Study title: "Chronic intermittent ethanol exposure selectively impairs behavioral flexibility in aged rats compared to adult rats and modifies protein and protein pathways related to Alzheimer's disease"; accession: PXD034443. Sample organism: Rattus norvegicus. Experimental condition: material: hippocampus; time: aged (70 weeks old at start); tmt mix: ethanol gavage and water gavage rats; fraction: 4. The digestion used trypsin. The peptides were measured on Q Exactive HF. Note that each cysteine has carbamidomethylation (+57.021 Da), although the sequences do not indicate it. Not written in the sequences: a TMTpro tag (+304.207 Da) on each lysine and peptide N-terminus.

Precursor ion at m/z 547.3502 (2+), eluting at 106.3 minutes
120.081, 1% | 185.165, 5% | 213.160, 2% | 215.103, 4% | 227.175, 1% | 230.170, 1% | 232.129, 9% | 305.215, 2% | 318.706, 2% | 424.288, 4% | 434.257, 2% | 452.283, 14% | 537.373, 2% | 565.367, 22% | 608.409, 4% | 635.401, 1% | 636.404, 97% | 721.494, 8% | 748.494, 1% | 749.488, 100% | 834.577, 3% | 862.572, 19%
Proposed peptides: {"FLALLVN": "98%"}
Formula: C47[13C]7H89N9[15N]2O12
Share of listed intensity explained: 97%
Backbone bonds with an ion: 5 of 6
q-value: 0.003
Protein's organism: Rattus norvegicus
Cleavage: one end was not made by the enzyme
Residues whose order the peaks leave open: V6-N7
Labelled peaks: imm F at 120.081 | internal-LV-28 at 185.165 | internal-LV at 213.160 | y2-17 at 215.103 | internal-LL at 227.175 | y2 at 232.129 | intact tag at 305.215 | a1 at 424.288 | b1 at 452.283 | a2 at 537.373 | b2 at 565.367 | a3 at 608.409 | b3 at 636.404 | a4 at 721.494 | b4 at 749.488 | a5 at 834.577 | b5 at 862.572